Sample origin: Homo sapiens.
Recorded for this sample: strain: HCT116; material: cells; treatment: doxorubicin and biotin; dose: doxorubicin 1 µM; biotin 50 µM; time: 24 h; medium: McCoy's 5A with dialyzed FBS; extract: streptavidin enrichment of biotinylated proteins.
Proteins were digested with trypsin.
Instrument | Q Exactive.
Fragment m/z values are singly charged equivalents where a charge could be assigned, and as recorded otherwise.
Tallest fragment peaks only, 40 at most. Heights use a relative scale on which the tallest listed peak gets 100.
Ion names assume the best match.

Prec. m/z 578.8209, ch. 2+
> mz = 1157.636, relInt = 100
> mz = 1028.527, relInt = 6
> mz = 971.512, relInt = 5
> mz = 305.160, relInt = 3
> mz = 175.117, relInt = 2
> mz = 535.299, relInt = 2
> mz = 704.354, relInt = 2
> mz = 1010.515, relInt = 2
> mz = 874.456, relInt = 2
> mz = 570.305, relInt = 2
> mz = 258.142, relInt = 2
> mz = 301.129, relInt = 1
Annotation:
  704.354 y7+
  874.456 y9+
  971.512 y10+
  1028.527 y11+
  1010.515 b11+
  570.305 prec-NH3++
Best candidate: KGPGLAVQSGDK
Confidence in the match: strong, 90%
Mods: none
Formula: C49H85N15O17
Theoretical neutral mass: 1155.6248 Da
Error: +2.1 ppm
Explained intensity: 14%
Backbone bonds with an ion: 5 of 11
Protein match: RNA-binding protein 14 (RBM14, Q96PK6)
Residues: 153-164
Species: Homo sapiens
Precursor neutral mass: 1155.627 Da
Stretches of unproven order: G4-L5, A6-D11